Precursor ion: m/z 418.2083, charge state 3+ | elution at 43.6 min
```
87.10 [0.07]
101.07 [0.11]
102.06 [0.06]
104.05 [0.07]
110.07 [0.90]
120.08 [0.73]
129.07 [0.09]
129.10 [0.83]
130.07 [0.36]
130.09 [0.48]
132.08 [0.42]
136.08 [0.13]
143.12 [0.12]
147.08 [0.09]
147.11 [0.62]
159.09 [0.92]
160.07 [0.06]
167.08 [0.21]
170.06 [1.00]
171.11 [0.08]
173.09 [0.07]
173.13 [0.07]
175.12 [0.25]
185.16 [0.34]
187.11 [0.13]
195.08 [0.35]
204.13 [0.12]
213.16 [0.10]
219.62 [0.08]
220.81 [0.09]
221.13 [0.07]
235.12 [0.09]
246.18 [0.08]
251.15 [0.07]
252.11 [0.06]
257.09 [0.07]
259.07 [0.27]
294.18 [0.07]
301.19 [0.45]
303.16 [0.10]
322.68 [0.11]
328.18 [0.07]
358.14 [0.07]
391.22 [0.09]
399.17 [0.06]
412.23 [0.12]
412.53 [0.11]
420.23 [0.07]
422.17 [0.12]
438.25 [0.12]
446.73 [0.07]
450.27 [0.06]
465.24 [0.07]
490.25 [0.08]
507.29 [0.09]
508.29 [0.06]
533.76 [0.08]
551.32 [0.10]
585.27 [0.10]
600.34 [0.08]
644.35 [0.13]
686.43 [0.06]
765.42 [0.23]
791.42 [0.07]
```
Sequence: WSSTFHNFVK
Estimated confidence: high
Other candidates: none close
PTMs: none
Formula: C60H81N15O15
Cleavages seen: 8 of 9
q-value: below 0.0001
Protein's organism: Homo sapiens
Order not shown by the fragments: N7-F8
Annotation:
y1	147.11
y2	246.18
y4	507.29
y5	644.35
y5++	322.68
y6	791.42
y7++	446.73
y8++	490.25
y9++	533.76
y1-H2O	129.10
y1-NH3	130.09
b7-NH3++	422.17
prec-NH3+++	412.53
immonium H	110.07
immonium F	120.08
immonium W	159.09
Probable second peptide in the scan: QM[Oxidation]VIDVLHPGK, 3+, precursor 418.23. Ions: y2 204.13, y3 301.19, y4 438.25, y5 551.32, y7 765.42

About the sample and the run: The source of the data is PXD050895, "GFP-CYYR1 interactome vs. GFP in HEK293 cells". The material is from Homo sapiens. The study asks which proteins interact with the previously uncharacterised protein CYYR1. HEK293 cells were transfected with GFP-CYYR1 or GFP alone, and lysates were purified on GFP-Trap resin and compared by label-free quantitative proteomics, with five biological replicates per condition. Conditions of this sample: strain: HEK293; material: cell lysate; extract: GFP-Trap affinity pull-down. Digestion protease: trypsin. The mass spectrometer used was Q Exactive HF-X, with HCD as the fragmentation method.